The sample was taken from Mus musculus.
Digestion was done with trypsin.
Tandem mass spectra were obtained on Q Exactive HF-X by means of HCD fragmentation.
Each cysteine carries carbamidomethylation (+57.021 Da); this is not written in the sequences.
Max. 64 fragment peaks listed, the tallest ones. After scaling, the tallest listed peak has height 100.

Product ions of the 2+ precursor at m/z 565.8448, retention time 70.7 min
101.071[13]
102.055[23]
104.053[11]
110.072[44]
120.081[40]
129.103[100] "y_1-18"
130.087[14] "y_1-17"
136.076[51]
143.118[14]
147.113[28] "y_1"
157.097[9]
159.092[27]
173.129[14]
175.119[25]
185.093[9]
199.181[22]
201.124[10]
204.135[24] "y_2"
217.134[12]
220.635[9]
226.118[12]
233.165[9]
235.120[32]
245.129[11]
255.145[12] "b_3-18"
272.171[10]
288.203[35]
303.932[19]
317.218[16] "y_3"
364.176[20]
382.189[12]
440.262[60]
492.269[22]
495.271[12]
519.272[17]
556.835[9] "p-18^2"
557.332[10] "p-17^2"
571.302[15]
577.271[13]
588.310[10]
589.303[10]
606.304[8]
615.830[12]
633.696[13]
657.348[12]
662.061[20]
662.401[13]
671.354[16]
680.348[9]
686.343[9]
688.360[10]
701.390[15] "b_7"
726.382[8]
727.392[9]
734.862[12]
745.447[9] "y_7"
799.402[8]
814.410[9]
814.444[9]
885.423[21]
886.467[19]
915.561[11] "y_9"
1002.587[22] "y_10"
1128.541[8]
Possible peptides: {"KSGLSDIILGK": 0.99}
Modifications: none; Chemical formula: C50H91N13O16; Backbone bonds with an ion: 7 of 10; Measured neutral mass: 1129.675 Da
Probable co-eluting peptide: HPFIEWARPPQPSGVDKANEMPAPR, 5+, precursor 566.29. Ions: y_1 175.119, b_2 235.120, y_2 272.171, b_3 382.189, y_4 440.262, b_4 495.271, y_5 571.302, y_8 885.423